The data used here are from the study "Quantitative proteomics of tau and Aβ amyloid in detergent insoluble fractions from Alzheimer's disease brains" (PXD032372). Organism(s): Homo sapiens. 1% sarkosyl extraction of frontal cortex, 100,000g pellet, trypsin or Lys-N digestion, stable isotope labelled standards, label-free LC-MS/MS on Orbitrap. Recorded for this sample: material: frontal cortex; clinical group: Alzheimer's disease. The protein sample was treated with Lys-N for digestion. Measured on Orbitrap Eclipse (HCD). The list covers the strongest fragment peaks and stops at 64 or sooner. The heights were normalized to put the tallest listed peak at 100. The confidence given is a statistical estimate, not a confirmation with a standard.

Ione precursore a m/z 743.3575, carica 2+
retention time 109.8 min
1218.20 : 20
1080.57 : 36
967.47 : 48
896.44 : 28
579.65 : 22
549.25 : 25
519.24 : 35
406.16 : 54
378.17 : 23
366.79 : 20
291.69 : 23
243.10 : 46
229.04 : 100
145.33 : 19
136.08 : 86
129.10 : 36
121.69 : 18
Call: (+42.01)-AEYLASIFGTEKD 90%
Formula: C67H100N14O24
Theoretical neutral mass: 1484.7035 Da
Share of listed intensity explained: 60%
Backbone bonds with an ion: 5 of 12
Measured neutral mass: 1484.700 Da
Residues whose order the peaks leave open: A1-E2, S6-F8, G9-D13
Annotation: y5+ = 549.25, y8+ +SIF = 896.44, y9+ +A = 967.47, y10+ +L = 1080.57, b2+ +(+42.01)-AE = 243.10, b3+ +Y = 406.16, b4+ +L = 519.24, a3+ = 378.17, imm(Y) = 136.08